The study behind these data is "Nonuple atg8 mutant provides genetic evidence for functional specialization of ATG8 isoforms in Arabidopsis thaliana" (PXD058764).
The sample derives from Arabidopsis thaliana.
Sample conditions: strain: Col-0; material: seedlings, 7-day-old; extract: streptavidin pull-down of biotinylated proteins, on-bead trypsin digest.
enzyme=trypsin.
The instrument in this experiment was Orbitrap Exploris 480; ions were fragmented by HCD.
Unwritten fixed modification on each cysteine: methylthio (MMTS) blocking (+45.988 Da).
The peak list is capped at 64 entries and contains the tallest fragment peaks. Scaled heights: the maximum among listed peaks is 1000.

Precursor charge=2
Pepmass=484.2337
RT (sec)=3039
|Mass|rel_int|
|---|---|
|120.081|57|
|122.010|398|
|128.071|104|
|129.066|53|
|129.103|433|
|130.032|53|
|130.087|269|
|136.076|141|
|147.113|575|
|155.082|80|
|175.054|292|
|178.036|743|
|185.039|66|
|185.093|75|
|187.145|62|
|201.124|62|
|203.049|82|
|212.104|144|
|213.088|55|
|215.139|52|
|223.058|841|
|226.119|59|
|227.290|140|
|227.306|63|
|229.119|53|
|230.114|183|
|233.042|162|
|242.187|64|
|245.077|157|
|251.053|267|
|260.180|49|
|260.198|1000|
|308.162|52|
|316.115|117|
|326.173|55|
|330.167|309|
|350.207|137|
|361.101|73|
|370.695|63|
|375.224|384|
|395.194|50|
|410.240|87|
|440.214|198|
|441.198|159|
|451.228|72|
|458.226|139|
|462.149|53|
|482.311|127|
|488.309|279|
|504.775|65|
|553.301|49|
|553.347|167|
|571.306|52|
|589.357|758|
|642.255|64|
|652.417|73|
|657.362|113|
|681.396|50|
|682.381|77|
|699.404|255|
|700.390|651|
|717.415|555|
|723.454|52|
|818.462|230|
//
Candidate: CTQTLDLK
Probability correct: 99%
Other contenders: none
PTMs: only the fixed ones | Calculated mass: 966.4514 Da | Mass error: +1.5 ppm | Bonds covered: 7 of 7 | Residues the ladder does not order: none
Matched peaks: 147.113 is y1, 260.198 is y2, 375.224 is y3, 488.309 is y4, 589.357 is y5, 717.415 is y6, 818.462 is y7, 251.053 is b2, 129.103 is y1-H2O, 130.087 is y1-NH3, 242.187 is y2-H2O, 699.404 is y6-H2O, 700.390 is y6-NH3, 350.207 is y6-H2O²⁺, 233.042 is b2-H2O, 361.101 is b3-H2O, 462.149 is b4-H2O, 122.010 is a1, 223.058 is a2, 187.145 is internal TL-CO, 201.124 is internal LD-CO, 212.104 is internal TQ-H2O, 215.139 is internal TL, 229.119 is internal LD, 230.114 is internal TQ, 330.167 is internal TLD, 458.226 is internal QTLD